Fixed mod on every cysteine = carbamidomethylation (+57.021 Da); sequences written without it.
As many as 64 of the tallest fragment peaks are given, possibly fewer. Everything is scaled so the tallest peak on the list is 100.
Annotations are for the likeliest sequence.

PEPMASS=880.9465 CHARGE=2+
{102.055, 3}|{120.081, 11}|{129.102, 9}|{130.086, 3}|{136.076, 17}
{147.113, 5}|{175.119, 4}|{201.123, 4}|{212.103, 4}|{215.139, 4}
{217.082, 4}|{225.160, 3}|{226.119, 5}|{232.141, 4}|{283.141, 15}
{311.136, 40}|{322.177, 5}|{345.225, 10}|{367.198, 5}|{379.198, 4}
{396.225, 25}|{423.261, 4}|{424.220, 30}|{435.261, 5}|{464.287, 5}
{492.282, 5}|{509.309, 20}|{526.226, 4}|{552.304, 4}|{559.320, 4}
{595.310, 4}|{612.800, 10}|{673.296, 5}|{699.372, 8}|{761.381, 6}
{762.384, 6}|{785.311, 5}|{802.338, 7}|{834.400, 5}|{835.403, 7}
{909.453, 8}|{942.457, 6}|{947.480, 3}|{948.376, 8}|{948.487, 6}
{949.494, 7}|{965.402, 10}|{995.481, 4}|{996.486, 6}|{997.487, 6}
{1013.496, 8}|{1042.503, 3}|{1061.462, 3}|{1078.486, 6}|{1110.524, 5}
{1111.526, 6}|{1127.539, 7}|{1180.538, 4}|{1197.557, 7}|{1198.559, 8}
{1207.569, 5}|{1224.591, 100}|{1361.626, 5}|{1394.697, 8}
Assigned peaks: no assignments
Rank 1: no peptide assigned
Neutral mass: 1759.878 Da

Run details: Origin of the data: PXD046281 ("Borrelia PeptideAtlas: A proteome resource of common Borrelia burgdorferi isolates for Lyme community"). The sample analysed here came from Borreliella burgdorferi. Sample conditions: run type: fraction series; strain: B31-5A4; extract: total proteome, high pH reversed-phase fractionation; fraction: fraction 1.